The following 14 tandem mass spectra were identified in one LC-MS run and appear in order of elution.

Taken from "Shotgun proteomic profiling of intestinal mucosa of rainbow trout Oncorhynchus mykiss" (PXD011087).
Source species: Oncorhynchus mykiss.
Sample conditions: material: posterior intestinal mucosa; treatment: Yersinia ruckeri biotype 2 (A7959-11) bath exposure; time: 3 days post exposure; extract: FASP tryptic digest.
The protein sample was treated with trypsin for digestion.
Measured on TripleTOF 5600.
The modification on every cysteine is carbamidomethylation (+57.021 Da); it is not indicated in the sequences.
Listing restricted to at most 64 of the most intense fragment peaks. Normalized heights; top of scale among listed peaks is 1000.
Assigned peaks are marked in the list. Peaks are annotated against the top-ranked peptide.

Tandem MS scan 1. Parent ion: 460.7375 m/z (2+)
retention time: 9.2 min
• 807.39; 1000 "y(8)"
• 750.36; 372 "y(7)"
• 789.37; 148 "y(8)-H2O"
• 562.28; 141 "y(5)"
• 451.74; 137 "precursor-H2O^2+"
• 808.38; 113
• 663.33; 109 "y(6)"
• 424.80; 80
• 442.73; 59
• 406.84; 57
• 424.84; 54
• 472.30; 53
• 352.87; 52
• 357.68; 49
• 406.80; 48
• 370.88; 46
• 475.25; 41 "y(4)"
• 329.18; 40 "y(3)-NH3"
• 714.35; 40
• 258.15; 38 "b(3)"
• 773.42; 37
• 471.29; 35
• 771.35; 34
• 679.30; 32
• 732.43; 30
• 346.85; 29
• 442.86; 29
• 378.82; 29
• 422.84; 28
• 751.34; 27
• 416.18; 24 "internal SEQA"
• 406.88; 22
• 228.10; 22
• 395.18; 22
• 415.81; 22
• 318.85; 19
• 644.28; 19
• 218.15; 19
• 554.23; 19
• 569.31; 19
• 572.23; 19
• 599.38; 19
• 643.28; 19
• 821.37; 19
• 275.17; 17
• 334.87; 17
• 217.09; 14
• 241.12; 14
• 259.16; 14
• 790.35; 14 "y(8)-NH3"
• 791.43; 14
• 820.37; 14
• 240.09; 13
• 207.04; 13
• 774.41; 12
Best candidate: IGSTSEQAK, 0.99
Modifications: none | Monoisotopic mass: 919.4611 Da | Precursor error: -0.7 ppm | Bonds covered: 5 of 8 | From protein: Claudin 15-like b (cldn15lb, A0A8K9UW88) | Measured neutral mass: 919.460 Da | Order not shown by the fragments: E6-K9

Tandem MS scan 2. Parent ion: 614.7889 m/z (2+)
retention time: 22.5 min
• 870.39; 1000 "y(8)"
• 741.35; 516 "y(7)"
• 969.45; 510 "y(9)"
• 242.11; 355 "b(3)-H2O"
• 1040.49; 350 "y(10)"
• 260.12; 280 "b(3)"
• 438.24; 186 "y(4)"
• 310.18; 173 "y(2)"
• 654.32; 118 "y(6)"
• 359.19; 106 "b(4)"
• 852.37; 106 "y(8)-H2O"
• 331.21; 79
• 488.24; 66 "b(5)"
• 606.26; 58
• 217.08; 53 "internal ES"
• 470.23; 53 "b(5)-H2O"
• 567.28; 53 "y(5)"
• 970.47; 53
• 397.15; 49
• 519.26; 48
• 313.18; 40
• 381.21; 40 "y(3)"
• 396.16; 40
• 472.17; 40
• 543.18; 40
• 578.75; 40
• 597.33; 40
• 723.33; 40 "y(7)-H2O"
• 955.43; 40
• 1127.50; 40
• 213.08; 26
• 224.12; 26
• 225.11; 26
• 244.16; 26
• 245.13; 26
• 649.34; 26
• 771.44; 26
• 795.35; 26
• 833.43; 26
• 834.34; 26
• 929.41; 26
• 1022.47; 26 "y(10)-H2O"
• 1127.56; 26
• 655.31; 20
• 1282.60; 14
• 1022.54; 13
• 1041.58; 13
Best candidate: TSAVESSEGAYK, 0.99
Modifications: none | Monoisotopic mass: 1227.5619 Da | Precursor error: +1.1 ppm | Bonds covered: 9 of 11 | Measured neutral mass: 1227.563 Da | Order not shown by the fragments: T1-S2, Y11-K12

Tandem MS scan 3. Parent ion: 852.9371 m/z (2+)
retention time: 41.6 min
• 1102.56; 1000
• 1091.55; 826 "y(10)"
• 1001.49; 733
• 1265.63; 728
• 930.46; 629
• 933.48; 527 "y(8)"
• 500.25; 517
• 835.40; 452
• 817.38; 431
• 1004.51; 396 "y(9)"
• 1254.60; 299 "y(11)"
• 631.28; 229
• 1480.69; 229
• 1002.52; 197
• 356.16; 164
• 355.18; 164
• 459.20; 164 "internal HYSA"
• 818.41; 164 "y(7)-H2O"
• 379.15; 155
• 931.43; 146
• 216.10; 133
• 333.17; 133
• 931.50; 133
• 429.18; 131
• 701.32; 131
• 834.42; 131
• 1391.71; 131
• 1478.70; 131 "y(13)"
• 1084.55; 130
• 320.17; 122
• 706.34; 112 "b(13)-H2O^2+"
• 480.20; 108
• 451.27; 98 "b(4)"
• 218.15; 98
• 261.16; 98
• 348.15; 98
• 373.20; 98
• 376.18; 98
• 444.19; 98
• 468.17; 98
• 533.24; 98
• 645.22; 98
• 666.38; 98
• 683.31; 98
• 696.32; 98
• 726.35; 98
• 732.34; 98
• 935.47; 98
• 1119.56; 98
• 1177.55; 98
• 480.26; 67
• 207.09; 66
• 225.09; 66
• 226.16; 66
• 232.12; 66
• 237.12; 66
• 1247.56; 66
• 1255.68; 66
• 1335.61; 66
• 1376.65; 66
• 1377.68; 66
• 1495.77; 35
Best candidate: LISHYSAPSTFQPTR, 0.90
Modifications: none | Monoisotopic mass: 1703.8631 Da | Precursor error: -2.0 ppm | Bonds covered: 5 of 14 | From protein: Polyamine oxidase (GSONMT00034131001, A0A060Y2S9) | Measured neutral mass: 1703.860 Da | Order not shown by the fragments: S3-H4, P8-R15

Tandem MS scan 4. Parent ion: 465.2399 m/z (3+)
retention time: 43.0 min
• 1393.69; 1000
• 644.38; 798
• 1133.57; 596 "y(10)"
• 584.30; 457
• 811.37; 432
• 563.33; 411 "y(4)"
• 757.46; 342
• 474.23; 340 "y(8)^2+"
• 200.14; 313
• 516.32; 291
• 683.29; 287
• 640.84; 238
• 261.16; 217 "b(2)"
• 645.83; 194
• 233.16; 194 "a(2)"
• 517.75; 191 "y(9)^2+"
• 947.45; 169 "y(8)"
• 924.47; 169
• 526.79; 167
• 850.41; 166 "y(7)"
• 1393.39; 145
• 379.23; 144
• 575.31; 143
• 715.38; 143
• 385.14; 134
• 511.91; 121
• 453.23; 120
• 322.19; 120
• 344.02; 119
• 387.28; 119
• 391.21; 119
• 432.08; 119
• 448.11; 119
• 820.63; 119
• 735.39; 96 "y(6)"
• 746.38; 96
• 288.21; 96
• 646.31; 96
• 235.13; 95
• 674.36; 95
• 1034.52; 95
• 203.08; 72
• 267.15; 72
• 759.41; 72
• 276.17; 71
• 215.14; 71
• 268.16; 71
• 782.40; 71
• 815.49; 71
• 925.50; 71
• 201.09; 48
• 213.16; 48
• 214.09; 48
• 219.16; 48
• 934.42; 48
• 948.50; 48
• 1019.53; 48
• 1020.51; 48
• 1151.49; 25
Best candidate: FLVSPDGDPYKR, 0.99
Modifications: none | Monoisotopic mass: 1392.7038 Da | Precursor error: -4.2 ppm | Bonds covered: 6 of 11 | Measured neutral mass: 1392.698 Da | Order not shown by the fragments: F1-L2, G7-D8, P9-R12

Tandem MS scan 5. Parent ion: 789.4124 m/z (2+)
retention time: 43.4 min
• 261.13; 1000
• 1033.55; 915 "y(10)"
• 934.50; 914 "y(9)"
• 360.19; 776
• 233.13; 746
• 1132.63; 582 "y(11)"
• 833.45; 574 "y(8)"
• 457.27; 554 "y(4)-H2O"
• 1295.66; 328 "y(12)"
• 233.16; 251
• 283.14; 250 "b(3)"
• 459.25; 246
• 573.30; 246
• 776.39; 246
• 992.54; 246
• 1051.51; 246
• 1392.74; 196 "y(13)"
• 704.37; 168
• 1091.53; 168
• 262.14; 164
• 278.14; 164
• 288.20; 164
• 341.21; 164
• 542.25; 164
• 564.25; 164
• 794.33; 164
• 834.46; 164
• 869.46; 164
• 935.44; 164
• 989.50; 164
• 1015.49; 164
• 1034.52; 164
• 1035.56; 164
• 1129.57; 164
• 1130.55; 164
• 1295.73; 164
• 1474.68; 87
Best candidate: NAPYVVTGSVDQTVK, 0.90
Modifications: none | Monoisotopic mass: 1576.8097 Da | Precursor error: +0.4 ppm | Bonds covered: 6 of 14 | From protein: Lissencephaly-1 homolog (PAFAH1B1, A0A060XMJ3) | Measured neutral mass: 1576.810 Da | Order not shown by the fragments: N1-A2, G8-K15

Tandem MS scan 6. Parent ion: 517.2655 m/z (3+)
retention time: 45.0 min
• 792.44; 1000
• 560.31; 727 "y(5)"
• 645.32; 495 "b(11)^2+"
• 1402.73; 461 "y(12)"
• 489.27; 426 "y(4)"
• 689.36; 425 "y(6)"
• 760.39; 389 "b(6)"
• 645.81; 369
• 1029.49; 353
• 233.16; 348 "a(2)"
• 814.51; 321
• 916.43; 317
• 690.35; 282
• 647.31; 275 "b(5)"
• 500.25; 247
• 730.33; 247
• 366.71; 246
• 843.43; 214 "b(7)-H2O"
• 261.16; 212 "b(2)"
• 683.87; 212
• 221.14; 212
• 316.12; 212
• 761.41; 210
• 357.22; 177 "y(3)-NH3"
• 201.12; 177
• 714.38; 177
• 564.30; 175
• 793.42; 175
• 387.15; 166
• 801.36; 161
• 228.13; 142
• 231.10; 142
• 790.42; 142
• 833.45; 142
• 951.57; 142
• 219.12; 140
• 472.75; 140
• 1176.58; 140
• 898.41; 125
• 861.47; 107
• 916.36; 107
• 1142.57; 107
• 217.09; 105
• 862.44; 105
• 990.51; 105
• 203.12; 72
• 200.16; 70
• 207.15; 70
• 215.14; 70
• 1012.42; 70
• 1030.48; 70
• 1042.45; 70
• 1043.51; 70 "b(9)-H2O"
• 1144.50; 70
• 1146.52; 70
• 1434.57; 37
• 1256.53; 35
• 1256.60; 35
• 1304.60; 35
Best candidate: FLDRDLTEADINK, 0.99
Modifications: none | Monoisotopic mass: 1548.7784 Da | Precursor error: -2.4 ppm | Bonds covered: 8 of 12 | Measured neutral mass: 1548.775 Da | Order not shown by the fragments: D3-D5, D10-I11, N12-K13

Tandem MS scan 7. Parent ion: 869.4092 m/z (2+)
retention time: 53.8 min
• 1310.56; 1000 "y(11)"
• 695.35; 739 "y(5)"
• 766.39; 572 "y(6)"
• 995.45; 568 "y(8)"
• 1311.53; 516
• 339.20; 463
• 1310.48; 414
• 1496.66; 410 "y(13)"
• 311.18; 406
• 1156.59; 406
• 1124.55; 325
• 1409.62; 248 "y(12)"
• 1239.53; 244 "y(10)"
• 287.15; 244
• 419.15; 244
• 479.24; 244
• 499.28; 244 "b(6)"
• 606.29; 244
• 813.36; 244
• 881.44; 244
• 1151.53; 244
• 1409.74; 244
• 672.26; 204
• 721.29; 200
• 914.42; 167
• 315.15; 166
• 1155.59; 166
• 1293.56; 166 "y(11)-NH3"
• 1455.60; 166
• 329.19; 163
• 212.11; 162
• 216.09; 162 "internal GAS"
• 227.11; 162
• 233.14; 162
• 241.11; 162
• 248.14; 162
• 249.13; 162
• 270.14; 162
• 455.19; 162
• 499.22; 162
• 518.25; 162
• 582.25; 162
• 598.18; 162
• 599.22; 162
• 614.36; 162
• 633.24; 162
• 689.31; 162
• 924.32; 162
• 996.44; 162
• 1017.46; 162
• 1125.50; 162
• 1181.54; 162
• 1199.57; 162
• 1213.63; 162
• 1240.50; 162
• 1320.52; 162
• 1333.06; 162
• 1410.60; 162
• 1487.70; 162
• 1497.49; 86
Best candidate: LGASVADENDACQFLK, 0.90
Modifications: only the fixed ones | Monoisotopic mass: 1736.8039 Da | Precursor error: -0.1 ppm | Bonds covered: 7 of 15 | Measured neutral mass: 1736.804 Da | Order not shown by the fragments: L1-A3, D7-E8, N9-D10, C12-K16

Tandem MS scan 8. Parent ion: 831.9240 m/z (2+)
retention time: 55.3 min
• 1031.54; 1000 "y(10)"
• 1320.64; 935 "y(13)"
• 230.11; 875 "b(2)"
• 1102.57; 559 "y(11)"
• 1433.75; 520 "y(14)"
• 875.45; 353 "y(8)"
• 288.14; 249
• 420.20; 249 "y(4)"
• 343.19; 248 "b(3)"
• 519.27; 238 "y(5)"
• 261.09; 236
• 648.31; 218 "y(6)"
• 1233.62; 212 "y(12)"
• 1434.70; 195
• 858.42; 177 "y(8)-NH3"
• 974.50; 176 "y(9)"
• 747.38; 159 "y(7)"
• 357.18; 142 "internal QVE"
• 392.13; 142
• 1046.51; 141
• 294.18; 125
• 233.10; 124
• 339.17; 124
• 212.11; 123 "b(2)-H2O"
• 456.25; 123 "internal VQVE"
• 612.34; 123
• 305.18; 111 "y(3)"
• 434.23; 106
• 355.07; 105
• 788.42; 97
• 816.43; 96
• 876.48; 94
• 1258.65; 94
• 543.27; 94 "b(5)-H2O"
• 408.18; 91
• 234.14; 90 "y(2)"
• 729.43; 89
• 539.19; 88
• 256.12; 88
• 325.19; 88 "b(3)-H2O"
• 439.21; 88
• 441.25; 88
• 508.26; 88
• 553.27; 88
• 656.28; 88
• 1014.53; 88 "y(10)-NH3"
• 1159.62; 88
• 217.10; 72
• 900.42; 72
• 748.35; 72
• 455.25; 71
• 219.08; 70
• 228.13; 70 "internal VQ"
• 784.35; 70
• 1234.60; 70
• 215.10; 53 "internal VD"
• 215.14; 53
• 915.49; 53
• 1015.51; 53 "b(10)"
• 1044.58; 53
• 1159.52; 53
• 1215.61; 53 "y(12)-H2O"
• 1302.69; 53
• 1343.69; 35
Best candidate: TQISMAGVQVEVDASK, 0.99
Modifications: none | Monoisotopic mass: 1661.8294 Da | Precursor error: +2.4 ppm | Bonds covered: 13 of 15 | Measured neutral mass: 1661.833 Da | Order not shown by the fragments: T1-Q2, S15-K16

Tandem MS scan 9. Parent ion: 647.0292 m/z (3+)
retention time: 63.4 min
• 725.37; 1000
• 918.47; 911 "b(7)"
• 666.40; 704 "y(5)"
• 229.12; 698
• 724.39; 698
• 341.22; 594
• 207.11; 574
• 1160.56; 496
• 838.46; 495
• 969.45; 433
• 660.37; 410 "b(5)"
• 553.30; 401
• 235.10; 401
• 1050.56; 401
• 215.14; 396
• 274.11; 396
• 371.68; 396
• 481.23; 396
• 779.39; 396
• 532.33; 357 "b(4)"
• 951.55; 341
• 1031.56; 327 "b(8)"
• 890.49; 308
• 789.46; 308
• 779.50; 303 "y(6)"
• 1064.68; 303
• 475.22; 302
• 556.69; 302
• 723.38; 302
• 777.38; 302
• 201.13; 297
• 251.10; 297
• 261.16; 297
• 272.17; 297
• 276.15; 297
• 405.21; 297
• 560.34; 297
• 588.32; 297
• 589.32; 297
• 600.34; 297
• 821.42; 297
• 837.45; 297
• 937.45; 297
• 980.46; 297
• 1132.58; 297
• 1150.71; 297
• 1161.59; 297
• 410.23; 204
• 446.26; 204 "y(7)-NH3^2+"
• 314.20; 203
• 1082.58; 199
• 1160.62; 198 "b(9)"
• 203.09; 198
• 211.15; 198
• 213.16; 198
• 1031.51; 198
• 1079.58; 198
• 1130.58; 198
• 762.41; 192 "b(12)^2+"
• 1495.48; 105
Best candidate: RVLYQEELEILHLQR, 0.99
Modifications: none | Monoisotopic mass: 1938.0687 Da | Precursor error: -1.5 ppm | Bonds covered: 7 of 14 | Measured neutral mass: 1938.066 Da | Order not shown by the fragments: R1-Y4, L11-H12, L13-R15

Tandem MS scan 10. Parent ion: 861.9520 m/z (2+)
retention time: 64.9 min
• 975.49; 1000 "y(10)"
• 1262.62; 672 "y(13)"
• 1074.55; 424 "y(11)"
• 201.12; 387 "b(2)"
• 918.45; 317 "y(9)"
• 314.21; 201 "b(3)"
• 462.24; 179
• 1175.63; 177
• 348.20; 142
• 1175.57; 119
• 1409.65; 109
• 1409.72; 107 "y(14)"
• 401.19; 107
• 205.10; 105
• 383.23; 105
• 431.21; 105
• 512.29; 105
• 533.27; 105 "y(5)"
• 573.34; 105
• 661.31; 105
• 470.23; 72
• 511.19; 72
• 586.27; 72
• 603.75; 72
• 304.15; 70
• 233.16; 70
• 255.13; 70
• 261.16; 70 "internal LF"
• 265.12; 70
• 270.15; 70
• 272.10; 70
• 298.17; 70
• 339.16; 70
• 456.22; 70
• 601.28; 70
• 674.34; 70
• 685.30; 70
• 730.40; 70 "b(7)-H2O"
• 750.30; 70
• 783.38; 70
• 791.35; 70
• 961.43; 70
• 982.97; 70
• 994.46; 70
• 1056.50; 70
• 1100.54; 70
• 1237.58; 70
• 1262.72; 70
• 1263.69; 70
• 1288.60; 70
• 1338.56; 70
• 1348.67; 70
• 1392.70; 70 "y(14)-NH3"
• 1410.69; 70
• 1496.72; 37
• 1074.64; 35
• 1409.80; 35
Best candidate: SLLFSTVGGSLQASAER, 0.90
Modifications: none | Monoisotopic mass: 1721.8948 Da | Precursor error: -3.1 ppm | Bonds covered: 7 of 16 | Measured neutral mass: 1721.889 Da | Order not shown by the fragments: S1-L2, S5-T6, G9-Q12, A13-R17

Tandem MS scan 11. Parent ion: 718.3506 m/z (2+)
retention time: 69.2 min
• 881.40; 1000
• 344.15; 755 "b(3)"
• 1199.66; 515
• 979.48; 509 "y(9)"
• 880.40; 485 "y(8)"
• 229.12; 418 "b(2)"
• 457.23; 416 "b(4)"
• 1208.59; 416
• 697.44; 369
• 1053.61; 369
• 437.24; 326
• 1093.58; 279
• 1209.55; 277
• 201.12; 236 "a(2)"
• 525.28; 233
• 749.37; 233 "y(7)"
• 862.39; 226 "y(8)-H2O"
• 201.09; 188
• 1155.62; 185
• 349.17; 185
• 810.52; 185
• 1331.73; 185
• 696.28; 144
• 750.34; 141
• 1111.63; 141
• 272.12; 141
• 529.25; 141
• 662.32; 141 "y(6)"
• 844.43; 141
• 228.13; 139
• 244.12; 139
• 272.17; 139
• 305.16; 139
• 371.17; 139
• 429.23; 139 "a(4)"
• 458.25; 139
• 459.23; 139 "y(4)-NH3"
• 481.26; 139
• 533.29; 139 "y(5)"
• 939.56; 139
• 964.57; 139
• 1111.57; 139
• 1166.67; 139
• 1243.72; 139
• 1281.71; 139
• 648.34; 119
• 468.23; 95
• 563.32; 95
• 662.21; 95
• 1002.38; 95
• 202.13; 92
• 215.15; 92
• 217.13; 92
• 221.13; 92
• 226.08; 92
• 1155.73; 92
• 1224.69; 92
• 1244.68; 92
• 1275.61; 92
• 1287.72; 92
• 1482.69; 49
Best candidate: DIDLVMSEGLGMR, 0.99
Modifications: none | Monoisotopic mass: 1434.6847 Da | Precursor error: +1.4 ppm | Bonds covered: 7 of 12 | Measured neutral mass: 1434.687 Da | Order not shown by the fragments: D1-I2, G9-R13

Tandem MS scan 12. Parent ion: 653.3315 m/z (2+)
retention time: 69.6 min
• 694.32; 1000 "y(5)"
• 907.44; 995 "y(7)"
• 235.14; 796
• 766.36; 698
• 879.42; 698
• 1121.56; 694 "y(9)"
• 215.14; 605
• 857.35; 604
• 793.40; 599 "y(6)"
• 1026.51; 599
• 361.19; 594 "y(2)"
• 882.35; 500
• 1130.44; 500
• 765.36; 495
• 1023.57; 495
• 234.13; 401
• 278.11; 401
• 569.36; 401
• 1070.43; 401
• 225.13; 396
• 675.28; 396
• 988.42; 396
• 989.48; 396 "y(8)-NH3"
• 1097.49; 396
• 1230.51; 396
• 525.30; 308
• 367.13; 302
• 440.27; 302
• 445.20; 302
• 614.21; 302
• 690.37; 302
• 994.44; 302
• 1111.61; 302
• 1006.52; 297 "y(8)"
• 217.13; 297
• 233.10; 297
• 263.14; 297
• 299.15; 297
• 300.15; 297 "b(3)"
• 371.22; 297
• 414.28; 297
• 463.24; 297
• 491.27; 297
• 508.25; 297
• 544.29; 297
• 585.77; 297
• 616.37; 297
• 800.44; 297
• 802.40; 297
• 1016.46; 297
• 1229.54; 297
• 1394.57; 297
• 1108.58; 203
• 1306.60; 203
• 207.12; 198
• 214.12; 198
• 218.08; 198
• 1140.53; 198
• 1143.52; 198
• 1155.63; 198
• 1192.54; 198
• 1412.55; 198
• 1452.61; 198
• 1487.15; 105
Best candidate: IADVNVFADWR, 0.99
Modifications: none | Monoisotopic mass: 1304.6513 Da | Precursor error: -2.2 ppm | Bonds covered: 6 of 10 | Measured neutral mass: 1304.648 Da | Order not shown by the fragments: I1-A2, F7-D9, W10-R11

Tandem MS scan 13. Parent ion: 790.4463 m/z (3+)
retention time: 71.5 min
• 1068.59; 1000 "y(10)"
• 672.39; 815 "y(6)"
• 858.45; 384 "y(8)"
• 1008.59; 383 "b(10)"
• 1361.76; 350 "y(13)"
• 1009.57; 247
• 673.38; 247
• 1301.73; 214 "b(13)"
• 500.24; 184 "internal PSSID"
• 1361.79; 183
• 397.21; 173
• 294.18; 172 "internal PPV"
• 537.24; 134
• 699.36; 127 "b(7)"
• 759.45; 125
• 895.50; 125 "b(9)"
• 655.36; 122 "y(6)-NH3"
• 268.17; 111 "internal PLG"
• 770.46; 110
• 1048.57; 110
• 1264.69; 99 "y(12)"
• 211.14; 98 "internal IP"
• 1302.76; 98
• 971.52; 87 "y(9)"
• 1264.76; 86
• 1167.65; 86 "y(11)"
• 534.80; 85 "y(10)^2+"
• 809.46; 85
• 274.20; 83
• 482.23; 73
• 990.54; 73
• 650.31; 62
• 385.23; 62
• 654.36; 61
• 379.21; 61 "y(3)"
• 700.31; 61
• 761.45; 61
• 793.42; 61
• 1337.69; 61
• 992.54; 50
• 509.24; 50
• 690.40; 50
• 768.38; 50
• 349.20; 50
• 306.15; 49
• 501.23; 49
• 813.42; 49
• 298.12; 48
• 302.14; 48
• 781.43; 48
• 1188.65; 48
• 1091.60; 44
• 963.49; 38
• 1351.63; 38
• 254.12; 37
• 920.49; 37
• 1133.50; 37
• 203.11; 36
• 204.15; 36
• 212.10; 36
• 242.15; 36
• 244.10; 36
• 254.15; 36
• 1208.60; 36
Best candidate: AKPSSIDPVIPPVPLGEPPVGFR, 0.90
Modifications: none | Monoisotopic mass: 2368.3155 Da | Precursor error: +0.7 ppm | Bonds covered: 10 of 22 | Measured neutral mass: 2368.317 Da | Order not shown by the fragments: A1-D7, P8-V9, G16-E17, P18-V20, G21-R23

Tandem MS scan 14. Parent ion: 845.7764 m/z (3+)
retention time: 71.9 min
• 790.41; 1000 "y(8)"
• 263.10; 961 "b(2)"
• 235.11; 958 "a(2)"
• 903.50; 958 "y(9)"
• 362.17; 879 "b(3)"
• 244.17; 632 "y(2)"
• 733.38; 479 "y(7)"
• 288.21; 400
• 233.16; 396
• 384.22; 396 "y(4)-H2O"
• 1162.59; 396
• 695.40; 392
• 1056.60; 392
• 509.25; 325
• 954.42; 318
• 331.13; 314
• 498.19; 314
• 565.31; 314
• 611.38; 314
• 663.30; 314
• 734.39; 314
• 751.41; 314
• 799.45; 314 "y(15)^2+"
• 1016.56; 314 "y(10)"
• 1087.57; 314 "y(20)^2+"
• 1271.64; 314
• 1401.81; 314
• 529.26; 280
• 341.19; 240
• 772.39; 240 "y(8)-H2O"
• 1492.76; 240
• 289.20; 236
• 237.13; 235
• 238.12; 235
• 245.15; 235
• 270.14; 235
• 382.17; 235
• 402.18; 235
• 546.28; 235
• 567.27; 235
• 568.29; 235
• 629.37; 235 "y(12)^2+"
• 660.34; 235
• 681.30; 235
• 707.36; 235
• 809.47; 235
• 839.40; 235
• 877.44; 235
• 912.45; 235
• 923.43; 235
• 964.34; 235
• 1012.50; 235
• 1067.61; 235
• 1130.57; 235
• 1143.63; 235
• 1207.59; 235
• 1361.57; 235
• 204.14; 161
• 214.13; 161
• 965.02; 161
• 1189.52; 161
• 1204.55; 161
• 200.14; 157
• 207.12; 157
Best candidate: DFVFVSQDPKDQLLLGPAYGTPK, 0.90
Modifications: none | Monoisotopic mass: 2534.3057 Da | Precursor error: +0.7 ppm | Bonds covered: 9 of 22 | Measured neutral mass: 2534.307 Da | Order not shown by the fragments: D1-F2, F4-D8, P9-D11, Q12-L13, P17-T21, P22-K23